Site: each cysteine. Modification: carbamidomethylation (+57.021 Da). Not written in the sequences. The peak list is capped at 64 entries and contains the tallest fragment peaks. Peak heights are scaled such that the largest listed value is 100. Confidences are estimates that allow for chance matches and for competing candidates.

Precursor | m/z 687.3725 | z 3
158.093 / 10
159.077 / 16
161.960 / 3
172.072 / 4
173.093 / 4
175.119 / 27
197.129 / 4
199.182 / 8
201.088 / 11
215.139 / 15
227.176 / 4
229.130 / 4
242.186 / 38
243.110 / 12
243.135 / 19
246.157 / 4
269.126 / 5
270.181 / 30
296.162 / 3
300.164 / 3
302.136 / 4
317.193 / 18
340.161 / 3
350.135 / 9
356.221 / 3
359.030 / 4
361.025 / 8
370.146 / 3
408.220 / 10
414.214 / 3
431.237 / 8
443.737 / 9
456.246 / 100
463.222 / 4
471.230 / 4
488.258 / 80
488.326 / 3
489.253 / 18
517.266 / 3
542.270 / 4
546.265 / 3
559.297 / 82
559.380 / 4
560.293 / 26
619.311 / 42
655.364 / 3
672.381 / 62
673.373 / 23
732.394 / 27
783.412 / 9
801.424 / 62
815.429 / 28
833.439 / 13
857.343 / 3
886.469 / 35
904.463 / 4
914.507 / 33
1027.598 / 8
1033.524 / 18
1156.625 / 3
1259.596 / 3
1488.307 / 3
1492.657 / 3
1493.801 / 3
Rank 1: [Carbamyl]-AVLEYLTAEILELAGNAAR (confidence 99%)
Mods: carbamylation on the N-terminus
Explained intensity: 76%
Ion assignments: y1-17 = 158.09, GN internal = 172.07, TA internal = 173.09, y1 = 175.12, LT-18 internal = 197.13, IL-28 internal = 199.18, AE internal = 201.09, LT internal = 215.14, IL internal = 227.18, y2-17 = 229.13, AGN internal = 243.11, LE internal = 243.14, y2 = 246.16, y3-17 = 300.16, TAE internal = 302.14, y3 = 317.19, EIL internal = 356.22, y4-17 = 414.21, y4 = 431.24, b4 = 456.25, y5-17 = 471.23, y5 = 488.26, y6-17 = 542.27, y6 = 559.30, b5 = 619.31, y7 = 672.38, b6 = 732.39, y8-18 = 783.41, y8 = 801.42, b7-18 = 815.43, b7 = 833.44, b8-18 = 886.47, y9 = 914.51, y10 = 1027.60, b9 = 1033.52, y11 = 1156.63

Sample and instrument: The specimen is from Homo sapiens. Conditions of this sample: material: lymph node metastasis tissue; clinical group: metastatic melanoma; extract: unfractionated tryptic digest of tissue lysate; method: nano-LC C18, Q Exactive top10 DDA. Fragmentation was carried out by HCD.